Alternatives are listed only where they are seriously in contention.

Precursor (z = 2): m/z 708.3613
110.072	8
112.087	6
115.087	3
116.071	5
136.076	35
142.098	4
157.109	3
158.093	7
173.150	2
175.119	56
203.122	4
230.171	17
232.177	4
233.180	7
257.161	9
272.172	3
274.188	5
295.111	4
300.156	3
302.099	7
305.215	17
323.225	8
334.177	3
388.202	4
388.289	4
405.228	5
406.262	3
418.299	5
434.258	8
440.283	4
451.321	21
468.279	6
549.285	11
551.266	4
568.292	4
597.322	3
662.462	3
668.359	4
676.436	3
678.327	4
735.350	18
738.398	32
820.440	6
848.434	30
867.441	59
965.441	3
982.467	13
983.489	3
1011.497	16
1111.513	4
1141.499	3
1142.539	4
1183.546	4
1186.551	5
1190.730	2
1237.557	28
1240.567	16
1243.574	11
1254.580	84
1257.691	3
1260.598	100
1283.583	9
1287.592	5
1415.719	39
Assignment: (+304.21)-EDEGLYMVR
Certainty: 99%
Lower-ranked matches: -
Chemical formula: C55[13C]7H99N13[15N]2O20S
Calculated mass: 1414.7087 Da
Mass error: -0.5 ppm
Bond coverage: 8 of 8
From protein: Myomesin-3 (MYOM3, Q5VTT5)
Location: 338-346
Species: Homo sapiens
Measured neutral mass: 1414.708 Da
Order not shown by the fragments: none
Fragment annotation:
- immonium R-17, 112.087
- immonium Y, 136.076
- y1-18, 157.109
- y1-17, 158.093
- y1, 175.119
- y2-17, 257.161
- y2, 274.188
- internal YM, 295.111
- internal EGL, 300.156
- internal DEG, 302.099
- intact tag, 305.215
- internal GLY, 334.177
- y3-17, 388.202
- y3, 405.228
- a1, 406.262
- b1, 434.258
- b2, 549.285
- y4-17, 551.266
- y4, 568.292
- b3, 678.327
- b4, 735.350
- y6, 738.398
- a5, 820.440
- b5, 848.434
- y7, 867.441
- y8-17, 965.441
- y8, 982.467
- b6, 1011.497
- b7, 1142.539
- parent, 1415.719

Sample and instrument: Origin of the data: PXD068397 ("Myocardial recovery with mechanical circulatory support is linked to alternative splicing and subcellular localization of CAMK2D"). The analysed material came from Homo sapiens. Digested with trypsin. Mass spectrometer: Q Exactive HF-X. Fragments with a clear isotope pattern were recalculated as singly charged ions.